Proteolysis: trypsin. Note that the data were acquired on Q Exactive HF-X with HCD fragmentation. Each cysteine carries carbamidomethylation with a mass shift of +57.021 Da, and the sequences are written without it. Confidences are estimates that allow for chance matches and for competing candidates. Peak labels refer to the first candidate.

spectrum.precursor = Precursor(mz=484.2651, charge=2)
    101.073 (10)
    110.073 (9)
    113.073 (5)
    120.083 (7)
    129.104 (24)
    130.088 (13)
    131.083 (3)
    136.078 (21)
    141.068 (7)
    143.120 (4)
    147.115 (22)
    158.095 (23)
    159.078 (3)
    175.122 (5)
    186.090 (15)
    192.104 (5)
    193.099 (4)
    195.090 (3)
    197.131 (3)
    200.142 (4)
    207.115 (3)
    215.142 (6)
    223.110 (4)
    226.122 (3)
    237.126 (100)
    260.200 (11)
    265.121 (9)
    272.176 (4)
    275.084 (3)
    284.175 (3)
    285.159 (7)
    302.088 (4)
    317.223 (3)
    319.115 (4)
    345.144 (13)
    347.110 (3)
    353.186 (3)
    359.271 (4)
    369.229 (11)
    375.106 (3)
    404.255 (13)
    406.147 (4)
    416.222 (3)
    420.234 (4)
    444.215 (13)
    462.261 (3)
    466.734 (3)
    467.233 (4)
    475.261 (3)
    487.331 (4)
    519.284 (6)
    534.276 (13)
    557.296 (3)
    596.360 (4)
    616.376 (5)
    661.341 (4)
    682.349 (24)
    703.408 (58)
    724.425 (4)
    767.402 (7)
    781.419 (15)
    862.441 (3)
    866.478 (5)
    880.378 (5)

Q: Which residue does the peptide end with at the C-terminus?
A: Residue: lysine (K).

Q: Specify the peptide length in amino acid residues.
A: It has 8 residues.

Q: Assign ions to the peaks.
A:
ion	m/z
Q immonium	101.073
y1-H2O	129.104
y1-NH3	130.088
Y immonium	136.078
y1	147.115
a2	237.126
y2	260.200
b2	265.121
internal SEQ	345.144
y3	359.271
internal SEQV	444.215
prec-H2O 2+	475.261
y4	487.331
y5	616.376
y6	703.408
y7	866.478

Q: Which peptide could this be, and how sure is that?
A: TYSEQVIK, 99%
Probably co-isolated: NAVYDSGIK (2+, m/z 483.75): b2 186.090, b3 285.159, y3 317.223, y4 404.255, y5 519.284, y6 682.349, y7 781.419